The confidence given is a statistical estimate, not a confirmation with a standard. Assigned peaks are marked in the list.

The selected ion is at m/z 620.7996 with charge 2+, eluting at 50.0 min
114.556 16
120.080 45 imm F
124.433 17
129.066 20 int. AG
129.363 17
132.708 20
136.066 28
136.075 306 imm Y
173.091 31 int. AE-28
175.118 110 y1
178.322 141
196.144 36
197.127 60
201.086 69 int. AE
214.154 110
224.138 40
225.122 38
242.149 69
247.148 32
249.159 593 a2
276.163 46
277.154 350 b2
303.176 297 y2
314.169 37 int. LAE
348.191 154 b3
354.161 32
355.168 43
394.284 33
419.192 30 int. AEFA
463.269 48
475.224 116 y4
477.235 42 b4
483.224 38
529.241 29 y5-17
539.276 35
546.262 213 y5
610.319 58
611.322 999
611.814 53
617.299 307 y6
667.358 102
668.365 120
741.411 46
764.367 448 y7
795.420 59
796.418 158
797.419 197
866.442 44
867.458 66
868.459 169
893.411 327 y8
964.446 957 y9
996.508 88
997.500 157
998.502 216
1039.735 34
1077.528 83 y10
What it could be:
- YLAEFAAGDQR, near certain, 99%
Modifications: none
Formula: C55H81N15O18
Mass error: -3.0 ppm
Intensity explained: 57%
Cleavages seen: 9 of 10
Observed mass: 1239.585 Da
Order taken from the database: G8-D9

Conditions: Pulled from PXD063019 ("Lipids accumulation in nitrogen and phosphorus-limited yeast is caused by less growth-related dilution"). Species in the dataset: Yarrowia lipolytica and Rhodotorula toruloides. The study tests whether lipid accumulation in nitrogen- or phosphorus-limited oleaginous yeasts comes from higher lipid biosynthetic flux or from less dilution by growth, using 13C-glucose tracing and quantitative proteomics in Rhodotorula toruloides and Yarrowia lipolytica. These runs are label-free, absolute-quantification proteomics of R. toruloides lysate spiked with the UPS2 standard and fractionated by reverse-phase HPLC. Experimental condition: strain: IFO0880; material: cells; method: label-free data-dependent acquisition, Orbitrap Fusion Lumos. The protease here was trypsin. The peptide ions were fragmented by HCD.